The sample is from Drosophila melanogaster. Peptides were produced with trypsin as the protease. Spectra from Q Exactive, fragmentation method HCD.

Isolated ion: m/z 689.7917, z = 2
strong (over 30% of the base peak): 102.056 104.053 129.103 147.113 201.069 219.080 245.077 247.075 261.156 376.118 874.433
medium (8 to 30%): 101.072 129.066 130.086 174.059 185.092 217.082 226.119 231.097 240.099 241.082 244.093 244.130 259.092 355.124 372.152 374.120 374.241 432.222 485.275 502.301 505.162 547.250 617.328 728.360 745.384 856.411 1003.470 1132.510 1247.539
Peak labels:
immonium M	104.053
b2	247.075
y2	261.156
a2	219.080
y1-H2O	129.103
internal-DE	245.077
y7	874.433
b3	376.118
y1	147.113
immonium E	102.056
y5	617.328
y3	374.241
y8	1003.470
internal-EE-H2O	241.082
y1-NH3	130.086
y6	745.384
internal-EE	259.092
y10	1247.539
immonium Q	101.072
internal-QD	244.093
y4	502.301
y9	1132.510
internal-DEE	374.120
y4-NH3	485.275
y2-NH3	244.130
y6-NH3	728.360
internal-QDQ	372.152
internal-DE-CO	217.082
internal-EE-CO	231.097
b4	505.162
y7-H2O	856.411
Best match: MDEEEQDQLNK
Match probability: 0.99
PTMs: none | Chemical formula: C54H87N15O25S | Calculated mass: 1377.5718 Da | Explained intensity: 86%